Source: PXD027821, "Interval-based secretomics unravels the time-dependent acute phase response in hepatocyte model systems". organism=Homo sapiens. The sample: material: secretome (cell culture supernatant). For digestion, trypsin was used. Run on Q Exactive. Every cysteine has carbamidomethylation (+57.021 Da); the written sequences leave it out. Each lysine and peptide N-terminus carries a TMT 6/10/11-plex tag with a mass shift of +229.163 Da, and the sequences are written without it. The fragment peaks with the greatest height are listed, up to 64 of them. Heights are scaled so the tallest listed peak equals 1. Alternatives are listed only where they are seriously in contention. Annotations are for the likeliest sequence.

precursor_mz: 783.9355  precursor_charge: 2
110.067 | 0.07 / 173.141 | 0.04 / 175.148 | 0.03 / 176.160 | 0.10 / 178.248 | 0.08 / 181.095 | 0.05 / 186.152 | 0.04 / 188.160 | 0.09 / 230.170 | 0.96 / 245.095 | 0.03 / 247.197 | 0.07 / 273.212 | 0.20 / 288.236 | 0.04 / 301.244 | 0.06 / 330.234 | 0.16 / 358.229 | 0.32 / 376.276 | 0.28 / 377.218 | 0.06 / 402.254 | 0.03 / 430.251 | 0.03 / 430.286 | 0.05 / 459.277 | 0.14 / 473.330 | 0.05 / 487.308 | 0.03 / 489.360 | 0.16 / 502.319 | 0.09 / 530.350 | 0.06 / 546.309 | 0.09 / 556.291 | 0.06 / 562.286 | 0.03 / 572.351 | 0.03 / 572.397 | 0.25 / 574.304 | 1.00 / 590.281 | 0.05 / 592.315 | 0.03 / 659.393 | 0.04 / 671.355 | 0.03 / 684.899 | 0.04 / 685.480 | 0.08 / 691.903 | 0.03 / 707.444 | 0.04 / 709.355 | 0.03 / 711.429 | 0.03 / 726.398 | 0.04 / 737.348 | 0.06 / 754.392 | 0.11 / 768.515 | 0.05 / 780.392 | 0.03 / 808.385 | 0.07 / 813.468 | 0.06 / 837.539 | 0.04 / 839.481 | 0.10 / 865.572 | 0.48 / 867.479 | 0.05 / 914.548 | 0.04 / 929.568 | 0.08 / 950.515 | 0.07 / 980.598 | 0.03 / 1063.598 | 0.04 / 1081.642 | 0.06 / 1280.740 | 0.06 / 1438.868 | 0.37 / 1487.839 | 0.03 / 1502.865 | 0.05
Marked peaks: 230.170 tag ion; 330.234 a1+; 358.229 b1+; 376.276 y1+; 459.277 b2+; 489.360 y2+; 546.309 a3+; 556.291 b3-H2O+; 572.397 y3-CH4SO+; 574.304 b3+; 671.355 b4+; 685.480 y4-CH4SO+; 754.392 b5-CH4SO+; 867.479 b6-CH4SO+; 929.568 y6-CH4SO+
ID: QTDPM[+15.9949]IM[+15.9949]LK [99%]
Chemical formula: C62[13C]8H121N13[15N]2O20S2 | Error: +0.1 ppm | Explained intensity: 53% | Bonds covered: 6 of 8 | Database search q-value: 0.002 | Protein: WD40 repeat-containing protein SMU1 (SMU1, Q2TAY7) | Organism: Homo sapiens | Observed mass: 1565.856 Da